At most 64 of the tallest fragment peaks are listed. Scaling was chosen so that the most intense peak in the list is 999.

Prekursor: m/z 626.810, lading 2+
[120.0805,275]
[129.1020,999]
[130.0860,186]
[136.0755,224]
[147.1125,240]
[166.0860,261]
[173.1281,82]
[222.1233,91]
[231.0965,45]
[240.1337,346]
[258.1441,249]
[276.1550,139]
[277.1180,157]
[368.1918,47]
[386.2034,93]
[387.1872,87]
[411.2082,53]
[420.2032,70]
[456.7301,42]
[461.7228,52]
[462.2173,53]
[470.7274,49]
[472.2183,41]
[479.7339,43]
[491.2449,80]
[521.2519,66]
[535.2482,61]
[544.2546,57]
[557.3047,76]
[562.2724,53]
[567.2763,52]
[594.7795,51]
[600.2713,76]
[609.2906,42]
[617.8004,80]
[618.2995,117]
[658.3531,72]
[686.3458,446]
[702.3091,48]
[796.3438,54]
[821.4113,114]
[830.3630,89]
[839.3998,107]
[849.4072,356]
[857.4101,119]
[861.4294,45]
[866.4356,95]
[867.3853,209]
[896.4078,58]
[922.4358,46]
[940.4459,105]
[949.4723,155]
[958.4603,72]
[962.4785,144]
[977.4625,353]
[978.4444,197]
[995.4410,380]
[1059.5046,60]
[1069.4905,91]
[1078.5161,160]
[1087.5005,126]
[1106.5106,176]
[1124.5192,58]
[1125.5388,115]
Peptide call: SLRAEEYQEK, 99%
Intensity explained: 51%
Bond coverage: 5 of 9
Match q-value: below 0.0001
Protein: N-terminal kinase-like protein (Scyl1, Q9EQC5)
Residues: 340-349
Order taken from the database: S1-E5
Fragment matches: y1-H2O (129.1020); y1-NH3 (130.0860); imm. Y (136.0755); y1 (147.1125); a2 (173.1281); y2-H2O (258.1441); y2 (276.1550); y3-H2O (386.2034); y3-NH3 (387.1872); b5 (557.3047); y4 (567.2763); p-H2O 2+ (617.8004); p-NH3 2+ (618.2995); a6 (658.3531); b6 (686.3458); a7 (821.4113); b7 (849.4072); a8 (949.4723); b8 (977.4625); a9 (1078.5161); b9 (1106.5106)
Likely also present: EKQAREDTEF, 2+, precursor 626.79. Ions: y1 (166.0860); y6 (796.3438); b7 (857.4101); y7 (867.3853); b8 (958.4603); y8 (995.4410); b9 (1087.5005)

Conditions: The sample was obtained from Mus musculus. Digestion was done with trypsin. Fragmentation: HCD; instrument: Orbitrap Exploris 480.